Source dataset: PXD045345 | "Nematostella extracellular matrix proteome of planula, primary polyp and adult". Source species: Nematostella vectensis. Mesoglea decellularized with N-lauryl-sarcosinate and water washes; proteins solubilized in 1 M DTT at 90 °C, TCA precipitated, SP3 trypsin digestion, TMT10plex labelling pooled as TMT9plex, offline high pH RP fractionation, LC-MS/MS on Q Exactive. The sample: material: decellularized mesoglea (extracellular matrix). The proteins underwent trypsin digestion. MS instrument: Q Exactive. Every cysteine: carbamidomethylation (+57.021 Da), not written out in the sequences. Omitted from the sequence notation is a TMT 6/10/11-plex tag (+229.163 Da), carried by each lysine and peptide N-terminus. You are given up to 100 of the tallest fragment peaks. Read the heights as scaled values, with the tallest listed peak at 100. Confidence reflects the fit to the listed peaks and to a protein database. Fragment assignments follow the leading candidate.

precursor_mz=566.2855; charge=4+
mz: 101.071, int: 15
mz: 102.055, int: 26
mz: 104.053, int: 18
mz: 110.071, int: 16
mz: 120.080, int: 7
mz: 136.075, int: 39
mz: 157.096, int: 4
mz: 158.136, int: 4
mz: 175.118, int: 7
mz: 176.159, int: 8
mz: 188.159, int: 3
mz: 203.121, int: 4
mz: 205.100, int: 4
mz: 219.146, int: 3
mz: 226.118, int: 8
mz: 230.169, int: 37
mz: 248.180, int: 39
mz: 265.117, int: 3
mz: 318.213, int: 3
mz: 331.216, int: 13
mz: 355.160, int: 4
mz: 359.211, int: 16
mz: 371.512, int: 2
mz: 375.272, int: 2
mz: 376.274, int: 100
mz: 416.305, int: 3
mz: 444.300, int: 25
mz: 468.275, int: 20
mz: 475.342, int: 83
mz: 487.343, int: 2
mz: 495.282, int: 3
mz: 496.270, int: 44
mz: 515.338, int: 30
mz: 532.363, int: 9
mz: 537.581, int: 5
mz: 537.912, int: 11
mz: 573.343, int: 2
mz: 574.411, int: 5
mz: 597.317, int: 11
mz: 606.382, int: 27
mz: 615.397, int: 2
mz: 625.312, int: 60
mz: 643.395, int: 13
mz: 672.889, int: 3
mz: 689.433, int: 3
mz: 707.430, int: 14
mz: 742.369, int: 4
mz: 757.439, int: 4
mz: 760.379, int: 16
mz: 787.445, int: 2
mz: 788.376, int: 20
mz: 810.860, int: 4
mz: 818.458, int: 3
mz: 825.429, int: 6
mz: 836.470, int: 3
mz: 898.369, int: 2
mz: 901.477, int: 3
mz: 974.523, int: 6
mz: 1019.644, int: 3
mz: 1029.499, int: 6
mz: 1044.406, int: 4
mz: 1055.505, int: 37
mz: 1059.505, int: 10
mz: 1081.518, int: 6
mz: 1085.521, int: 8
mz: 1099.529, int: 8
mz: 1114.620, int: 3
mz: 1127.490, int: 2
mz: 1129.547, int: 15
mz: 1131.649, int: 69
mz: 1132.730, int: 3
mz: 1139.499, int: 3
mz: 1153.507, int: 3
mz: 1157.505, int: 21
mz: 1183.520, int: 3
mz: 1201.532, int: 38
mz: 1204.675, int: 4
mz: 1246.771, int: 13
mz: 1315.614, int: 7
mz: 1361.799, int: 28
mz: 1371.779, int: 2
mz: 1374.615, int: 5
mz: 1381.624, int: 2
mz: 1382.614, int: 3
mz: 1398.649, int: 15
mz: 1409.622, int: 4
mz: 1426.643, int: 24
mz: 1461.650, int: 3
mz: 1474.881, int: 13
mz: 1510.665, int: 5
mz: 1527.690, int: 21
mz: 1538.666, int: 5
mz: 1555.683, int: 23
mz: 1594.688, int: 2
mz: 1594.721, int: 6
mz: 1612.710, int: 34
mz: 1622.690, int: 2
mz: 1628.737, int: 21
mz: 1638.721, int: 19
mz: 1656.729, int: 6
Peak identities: 101.071 is Q immonium, 102.055 is E immonium, 104.053 is M immonium, 120.080 is F immonium, 230.169 is cleaved tag, 331.216 is b1, 355.160 is PQE internal, 376.274 is y1, 416.305 is a2, 444.300 is b2, 475.342 is y2, 487.343 is a3, 515.338 is b3, 606.382 is y3, 615.397 is a4, 643.395 is b4, 707.430 is y4, 757.439 is b5, 818.458 is y5-18, 836.470 is y5, 1183.520 is b9-18, 1201.532 is b9, 1398.649 is a11, 1409.622 is b11-17, 1426.643 is b11, 1527.690 is a12, 1538.666 is b12-17, 1555.683 is b12, 1628.737 is a13, 1638.721 is b13-18, 1656.729 is b13
Proposed sequence: TLAQNSGFDPQETMVK + a potassium ion in place of a proton (+37.956 Da) (site open) (confidence 0.90)
Organism: Nematostella vectensis
Precursor neutral mass: 2261.113 Da